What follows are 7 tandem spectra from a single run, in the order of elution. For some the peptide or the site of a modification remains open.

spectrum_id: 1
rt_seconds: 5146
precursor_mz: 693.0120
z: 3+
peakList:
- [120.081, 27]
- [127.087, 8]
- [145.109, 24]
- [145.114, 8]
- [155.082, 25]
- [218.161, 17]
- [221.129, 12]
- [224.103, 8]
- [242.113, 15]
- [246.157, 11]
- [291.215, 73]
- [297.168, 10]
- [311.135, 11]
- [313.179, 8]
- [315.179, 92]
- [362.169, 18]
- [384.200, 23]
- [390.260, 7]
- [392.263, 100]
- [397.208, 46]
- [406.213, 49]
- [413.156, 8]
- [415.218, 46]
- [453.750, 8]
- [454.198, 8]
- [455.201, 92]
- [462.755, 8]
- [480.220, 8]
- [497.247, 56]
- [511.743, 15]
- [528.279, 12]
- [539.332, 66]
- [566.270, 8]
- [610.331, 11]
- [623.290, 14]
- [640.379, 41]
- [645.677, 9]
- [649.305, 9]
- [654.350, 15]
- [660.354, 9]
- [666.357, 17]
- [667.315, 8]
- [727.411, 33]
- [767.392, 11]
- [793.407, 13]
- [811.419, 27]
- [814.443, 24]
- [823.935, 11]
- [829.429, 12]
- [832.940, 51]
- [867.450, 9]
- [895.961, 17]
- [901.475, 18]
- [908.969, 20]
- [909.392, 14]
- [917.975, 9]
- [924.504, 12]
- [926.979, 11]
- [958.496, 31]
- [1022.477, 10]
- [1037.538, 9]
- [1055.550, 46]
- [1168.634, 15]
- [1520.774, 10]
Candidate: [+144.1021]-TS[+79.9663]PGRADLPGSSSTFTK[+144.1021] - 0.99
Mods: an iTRAQ 4-plex tag on the N-terminus, phosphorylation on S2 and an iTRAQ 4-plex tag on K17 | Bonds covered: 13 of 16 | Protein match: Sorbin and SH3 domain-containing protein 2 (Sorbs2, Q3UTJ2) | Protein's organism: Mus musculus
Peak labels: {"y_2": 392.263, "b_2-H3PO4": 315.179, "b_7++": 455.201, "y_1": 291.215, "y_3": 539.332, "int PGRAD": 497.247, "y_15++": 832.940, "b_7-H3PO4++": 406.213, "y_9": 1055.550, "int ADLP": 397.208, "y_4": 640.379, "y_5": 727.411, "y_8": 958.496, "immonium F": 120.081, "b_7-H3PO4": 811.419, "int PG": 155.082, "y_6": 814.443, "cleaved tag": 145.109, "b_5++": 362.169, "y_7": 901.475, "a_1": 218.161, "int PGS": 242.113, "y_10": 1168.634, "b_8++": 511.743, "b_7": 909.392, "b_11-H2O++": 623.290, "b_8-H3PO4": 924.504, "y_9++": 528.279, "b_1": 246.157, "int PGRADL": 610.331, "y_15-H2O++": 823.935, "b_8": 1022.477, "p-H3PO4+++": 660.354, "y_16-H3PO4++": 867.450, "y_9-H2O": 1037.538, "b_5-H3PO4++": 313.179, "b_8-H3PO4++": 462.755, "b_2": 413.156, "int PG-CO": 127.087, "int PGS-H2O": 224.103}

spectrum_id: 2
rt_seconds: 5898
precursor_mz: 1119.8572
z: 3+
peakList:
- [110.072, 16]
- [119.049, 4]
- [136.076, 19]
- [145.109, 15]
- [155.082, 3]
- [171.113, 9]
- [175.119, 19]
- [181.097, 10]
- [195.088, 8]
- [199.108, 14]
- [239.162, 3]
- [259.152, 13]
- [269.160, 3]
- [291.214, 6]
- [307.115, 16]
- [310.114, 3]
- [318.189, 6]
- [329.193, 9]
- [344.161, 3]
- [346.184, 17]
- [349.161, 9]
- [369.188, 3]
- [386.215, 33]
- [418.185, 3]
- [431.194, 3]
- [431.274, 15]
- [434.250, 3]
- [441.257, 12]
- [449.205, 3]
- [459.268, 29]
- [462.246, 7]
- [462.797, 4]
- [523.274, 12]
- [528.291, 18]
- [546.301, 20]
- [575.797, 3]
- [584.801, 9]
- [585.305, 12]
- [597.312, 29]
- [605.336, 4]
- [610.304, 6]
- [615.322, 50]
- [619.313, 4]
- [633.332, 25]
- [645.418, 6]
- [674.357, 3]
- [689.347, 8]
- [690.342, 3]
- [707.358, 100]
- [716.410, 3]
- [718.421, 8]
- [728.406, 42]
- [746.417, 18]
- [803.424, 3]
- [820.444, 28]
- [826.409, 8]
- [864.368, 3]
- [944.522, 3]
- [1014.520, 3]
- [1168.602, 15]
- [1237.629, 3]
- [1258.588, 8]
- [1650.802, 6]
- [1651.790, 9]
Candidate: [+144.1021]-NSLSSLPTYSTGGAEPTTNS[+79.9663]PGGHLPSHGPGR - 0.95
Mods: an iTRAQ 4-plex tag on the N-terminus and phosphorylation on S20 | Bonds covered: 16 of 31 | Protein match: Leucine zipper putative tumor suppressor 2 (Lzts2, Q91YU6) | Protein's organism: Mus musculus
Peak labels: {"y_7": 707.358, "b_5-H2O": 615.322, "b_6-H2O": 728.406, "y_4": 386.215, "b_3": 459.268, "y_8": 820.444, "b_5": 633.332, "b_4": 546.301, "y_1": 175.119, "immonium Y": 136.076, "b_6": 746.417, "b_4-H2O": 528.291, "b_2": 346.184, "immonium H": 110.072, "a_3": 431.274, "cleaved tag": 145.109, "y_12": 1168.602, "int PT": 199.108, "b_1": 259.152, "y_12++ isotope": 585.305, "b_3-H2O": 441.257, "y_5": 523.274, "int PT-H2O": 181.097, "y_3": 329.193, "int PT-CO": 171.113, "y_12++": 584.801, "int PGGH": 349.161, "a_6": 718.421, "y_7-H2O": 689.347, "int GH": 195.088, "int PGGHL": 462.246, "y_6": 610.304, "a_2": 318.189, "y_17-H3PO4": 1650.802, "y_13-H3PO4++": 619.313, "a_5": 605.336, "y_13-H3PO4": 1237.629, "int PTYS": 449.205, "y_10": 1014.520, "y_12-H2O++": 575.797, "int PG": 155.082, "y_8-NH3": 803.424, "b_8": 944.522, "y_4-NH3": 369.188}

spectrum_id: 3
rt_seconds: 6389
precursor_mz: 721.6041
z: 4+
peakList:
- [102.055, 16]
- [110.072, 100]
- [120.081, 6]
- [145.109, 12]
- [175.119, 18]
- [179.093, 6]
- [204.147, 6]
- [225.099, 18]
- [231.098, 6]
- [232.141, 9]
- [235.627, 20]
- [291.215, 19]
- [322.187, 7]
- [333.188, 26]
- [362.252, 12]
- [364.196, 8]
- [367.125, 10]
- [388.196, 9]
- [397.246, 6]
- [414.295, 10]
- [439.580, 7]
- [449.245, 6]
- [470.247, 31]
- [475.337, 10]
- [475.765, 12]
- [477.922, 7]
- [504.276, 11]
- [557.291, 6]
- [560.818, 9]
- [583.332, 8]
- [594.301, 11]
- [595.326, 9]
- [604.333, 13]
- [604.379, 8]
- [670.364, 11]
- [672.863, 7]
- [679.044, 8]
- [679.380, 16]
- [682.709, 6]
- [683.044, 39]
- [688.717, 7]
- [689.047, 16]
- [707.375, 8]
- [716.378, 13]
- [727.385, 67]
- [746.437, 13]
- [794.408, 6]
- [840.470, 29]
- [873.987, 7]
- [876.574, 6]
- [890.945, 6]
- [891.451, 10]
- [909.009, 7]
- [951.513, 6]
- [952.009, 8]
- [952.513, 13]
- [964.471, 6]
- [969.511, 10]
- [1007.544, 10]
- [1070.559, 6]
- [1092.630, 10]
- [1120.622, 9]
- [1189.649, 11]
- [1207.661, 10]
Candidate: [+144.1021]-LRPYFEGLSHSSS[+79.9663]QTEIGSIHSAR - 0.50 or [+144.1021]-LRPYFEGLSHSS[+79.9663]SQTEIGSIHSAR - 0.25 or [+144.1021]-LRPYFEGLSHS[+79.9663]SSQTEIGSIHSAR - 0.20
Protein match: Phosphofurin acidic cluster sorting protein 2 (Pacs2, Q3V3Q7) | Protein's organism: Mus musculus
Peak labels under the best match: {"immonium H": 110.072, "y_7": 727.385, "y_4": 470.247, "y_8": 840.470, "y_3": 333.188, "y_4++": 235.627, "int SH": 225.099, "y_1": 175.119, "immonium E": 102.055, "b_9++": 604.333, "b_11++": 716.378, "cleaved tag": 145.109, "b_6++": 475.765, "y_6": 670.364, "b_9-H2O": 1189.649, "b_7++": 504.276, "y_9": 969.511, "b_2": 414.295, "b_9": 1207.661, "a_8": 1092.630, "b_7": 1007.544, "b_8": 1120.622, "b_8++": 560.818, "b_9-H2O++": 595.326, "b_11-H2O++": 707.375, "y_7++": 364.196, "y_5": 583.332, "b_11+++": 477.922, "b_10++": 672.863, "immonium F": 120.081, "int TE": 231.098, "b_13-H3PO4++": 794.408, "y_10": 1070.559}

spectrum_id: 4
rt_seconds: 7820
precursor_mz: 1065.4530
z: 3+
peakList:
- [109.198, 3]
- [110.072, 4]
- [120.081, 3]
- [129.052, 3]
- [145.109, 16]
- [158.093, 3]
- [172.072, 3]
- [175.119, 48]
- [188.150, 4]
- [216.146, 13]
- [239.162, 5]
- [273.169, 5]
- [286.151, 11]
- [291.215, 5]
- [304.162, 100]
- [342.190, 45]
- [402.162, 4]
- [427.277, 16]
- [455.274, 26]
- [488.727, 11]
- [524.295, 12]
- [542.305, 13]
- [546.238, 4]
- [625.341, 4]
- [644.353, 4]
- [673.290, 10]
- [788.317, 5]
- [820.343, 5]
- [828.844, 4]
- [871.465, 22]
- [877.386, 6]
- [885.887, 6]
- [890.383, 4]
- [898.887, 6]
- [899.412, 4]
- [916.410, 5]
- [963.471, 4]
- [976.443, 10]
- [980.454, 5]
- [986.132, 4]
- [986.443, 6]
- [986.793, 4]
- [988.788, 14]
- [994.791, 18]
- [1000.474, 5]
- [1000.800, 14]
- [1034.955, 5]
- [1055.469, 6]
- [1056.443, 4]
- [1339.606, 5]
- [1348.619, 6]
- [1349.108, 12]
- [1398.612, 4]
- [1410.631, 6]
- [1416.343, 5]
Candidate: [+144.1021]-AGS[+79.9663]ISTLDSLDFARYS[+79.9663]DDGNRETDER - 0.40 or [+144.1021]-AGS[+79.9663]ISTLDS[+79.9663]LDFARYSDDGNRETDER - 0.30 or [+144.1021]-AGS[+79.9663]ISTLDSLDFARY[+79.9663]SDDGNRETDER - 0.15
Protein match: RAB11-binding protein RELCH (Relch, Q148V7) | Protein's organism: Mus musculus
Peak labels under the best match: {"y_2": 304.162, "y_1": 175.119, "b_3-H3PO4": 342.190, "b_4-H3PO4": 455.274, "b_8-H3PO4": 871.465, "cleaved tag": 145.109, "b_1": 216.146, "b_5-H3PO4": 542.305, "y_2-H2O": 286.151, "y_8++": 488.727, "y_8": 976.443, "b_23-H3PO4++": 1339.606, "b_2": 273.169, "y_3-NH3": 402.162, "y_9++": 546.238, "a_1": 188.150, "int GN": 172.072, "y_1-NH3": 158.093, "immonium F": 120.081}

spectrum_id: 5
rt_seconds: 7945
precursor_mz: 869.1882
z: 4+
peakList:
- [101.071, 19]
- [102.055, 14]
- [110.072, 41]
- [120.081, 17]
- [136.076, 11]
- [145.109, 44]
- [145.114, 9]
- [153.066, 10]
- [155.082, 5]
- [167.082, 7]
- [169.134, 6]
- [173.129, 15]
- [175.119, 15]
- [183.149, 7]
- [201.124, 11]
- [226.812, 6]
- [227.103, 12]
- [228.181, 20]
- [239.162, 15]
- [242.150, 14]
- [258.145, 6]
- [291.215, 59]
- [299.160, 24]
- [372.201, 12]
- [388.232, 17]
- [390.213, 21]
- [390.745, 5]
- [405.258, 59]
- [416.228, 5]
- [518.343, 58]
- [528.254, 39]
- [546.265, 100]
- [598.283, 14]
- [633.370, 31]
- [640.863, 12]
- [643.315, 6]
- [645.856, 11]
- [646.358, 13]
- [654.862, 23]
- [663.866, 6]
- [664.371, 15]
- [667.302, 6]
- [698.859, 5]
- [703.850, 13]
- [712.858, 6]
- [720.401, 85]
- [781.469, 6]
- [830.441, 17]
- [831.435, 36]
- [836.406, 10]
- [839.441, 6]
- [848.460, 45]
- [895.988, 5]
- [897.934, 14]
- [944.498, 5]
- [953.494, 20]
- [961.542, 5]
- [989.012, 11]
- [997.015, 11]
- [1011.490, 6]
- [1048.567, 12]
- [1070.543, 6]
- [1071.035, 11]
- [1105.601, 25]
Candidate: [+144.1021]-TGSSS[+79.9663]PPGGLSK[+144.1021]PGSQLDSM[+15.9949]LGSLQSDLNK[+144.1021] - 0.65 or [+144.1021]-TGSS[+79.9663]SPPGGLSK[+144.1021]PGSQLDSM[+15.9949]LGSLQSDLNK[+144.1021] - 0.25
Protein match: Paxillin (Pxn, Q8VI36) | Protein's organism: Mus musculus
Peak labels under the best match: {"b_5-H3PO4": 546.265, "y_5": 720.401, "y_2": 405.258, "y_1": 291.215, "y_3": 518.343, "y_6": 848.460, "cleaved tag": 145.109, "y_6-NH3": 831.435, "y_4": 633.370, "y_9": 1105.601, "b_3": 390.213, "immonium Q": 101.071, "y_6-H2O": 830.441, "y_2-NH3": 388.232, "int LS-CO": 173.129, "int QL": 242.150, "int PGSQLD": 598.283, "b_12-H2O++": 703.850, "y_8": 1048.567, "b_3-H2O": 372.201, "int LS": 201.124, "int GLS": 258.145, "b_12++": 712.858, "b_6-H3PO4": 643.315, "b_18++": 1011.490, "b_12-H3PO4++": 663.866, "int PG": 155.082, "y_7": 961.542}

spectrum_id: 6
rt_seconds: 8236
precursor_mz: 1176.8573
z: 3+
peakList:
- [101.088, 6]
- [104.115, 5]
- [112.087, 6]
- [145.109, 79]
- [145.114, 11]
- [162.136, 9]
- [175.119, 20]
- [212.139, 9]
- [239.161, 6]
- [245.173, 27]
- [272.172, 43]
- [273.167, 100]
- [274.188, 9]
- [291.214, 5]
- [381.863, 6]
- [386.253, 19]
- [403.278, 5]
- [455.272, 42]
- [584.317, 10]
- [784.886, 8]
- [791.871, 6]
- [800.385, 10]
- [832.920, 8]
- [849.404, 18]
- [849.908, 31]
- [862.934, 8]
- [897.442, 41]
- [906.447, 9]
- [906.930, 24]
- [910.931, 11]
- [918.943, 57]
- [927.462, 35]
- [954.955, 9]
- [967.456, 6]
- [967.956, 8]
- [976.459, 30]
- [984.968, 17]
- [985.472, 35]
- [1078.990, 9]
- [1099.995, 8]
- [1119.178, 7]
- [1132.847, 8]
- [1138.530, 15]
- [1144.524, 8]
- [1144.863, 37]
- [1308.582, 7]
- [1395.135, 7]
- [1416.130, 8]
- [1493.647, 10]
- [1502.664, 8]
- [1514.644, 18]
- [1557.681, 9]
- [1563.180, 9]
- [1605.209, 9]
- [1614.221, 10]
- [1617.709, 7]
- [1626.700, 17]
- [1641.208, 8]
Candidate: [+144.1021]-QLS[+79.9663]ESESSLEMDDERYFNEMSAQGLRPR - 0.80 or [+144.1021]-QLSES[+79.9663]ESSLEMDDERYFNEMSAQGLRPR - 0.05
Protein match: Coiled-coil domain-containing protein 6 (Ccdc6, D3YZP9) | Protein's organism: Mus musculus
Peak labels under the best match: {"b_1": 273.167, "cleaved tag": 145.109, "y_15-NH3++": 918.943, "y_2": 272.172, "b_3-H3PO4": 455.272, "y_15++": 927.462, "y_16++ isotope": 985.472, "y_16-NH3++": 976.459, "a_1": 245.173, "y_1": 175.119, "b_2": 386.253, "y_16++": 984.968, "b_4-H3PO4": 584.317, "b_6-H3PO4": 800.385, "y_26-H2O++": 1563.180, "y_13++": 784.886, "y_14++": 862.934, "immonium R-NH3": 112.087}

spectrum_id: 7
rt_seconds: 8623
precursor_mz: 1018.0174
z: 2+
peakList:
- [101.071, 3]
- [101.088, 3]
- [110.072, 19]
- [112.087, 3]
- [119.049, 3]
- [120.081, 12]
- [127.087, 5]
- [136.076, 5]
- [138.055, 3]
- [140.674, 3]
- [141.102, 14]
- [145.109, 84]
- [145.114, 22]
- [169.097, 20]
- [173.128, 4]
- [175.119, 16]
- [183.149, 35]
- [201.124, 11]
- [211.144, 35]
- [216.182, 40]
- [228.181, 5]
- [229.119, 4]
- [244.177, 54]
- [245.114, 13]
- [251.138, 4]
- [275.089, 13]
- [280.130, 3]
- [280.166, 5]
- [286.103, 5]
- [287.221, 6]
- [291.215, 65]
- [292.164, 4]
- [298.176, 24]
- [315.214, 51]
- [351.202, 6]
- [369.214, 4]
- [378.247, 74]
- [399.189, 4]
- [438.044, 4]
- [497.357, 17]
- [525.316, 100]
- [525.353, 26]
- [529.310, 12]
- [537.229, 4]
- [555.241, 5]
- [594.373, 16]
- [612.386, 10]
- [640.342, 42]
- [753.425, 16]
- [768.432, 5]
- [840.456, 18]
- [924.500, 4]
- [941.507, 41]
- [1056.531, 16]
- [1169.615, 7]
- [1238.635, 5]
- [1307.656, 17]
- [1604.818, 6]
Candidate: [+144.1021]-VAPLSSS[+79.9663]LDTSLDFSK[+144.1021] - 0.60 or [+144.1021]-VAPLSS[+79.9663]SLDTSLDFSK[+144.1021] - 0.35
Protein match: UV radiation resistance-associated protein (Uvrag, Q8K245) | Protein's organism: Mus musculus
Peak labels under the best match: {"y_3": 525.316, "cleaved tag": 145.109, "y_2": 378.247, "y_1": 291.215, "b_1": 244.177, "b_2": 315.214, "y_4": 640.342, "y_7": 941.507, "a_1": 216.182, "int PL": 211.144, "int PL-CO": 183.149, "b_4": 525.353, "int PLS": 298.176, "int AP": 169.097, "y_6": 840.456, "a_4": 497.357, "y_8": 1056.531, "b_5-H2O": 594.373, "y_5": 753.425, "int AP-CO": 141.102, "immonium F": 120.081, "int LS": 201.124, "b_5": 612.386, "y_9": 1169.615, "a_2": 287.221, "y_10-H3PO4": 1238.635, "int PLS-H2O": 280.166, "b_7-H3PO4": 768.432, "int APLS": 369.214, "int LD": 229.119, "int LS-CO": 173.128}

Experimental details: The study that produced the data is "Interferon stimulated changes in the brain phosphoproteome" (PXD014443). The sample was obtained from Mus musculus. The sample: material: primary astrocytes; extract: singly phosphorylated peptides; fraction: 2. The enzyme used for digestion was trypsin. The instrument in this experiment was Q Exactive.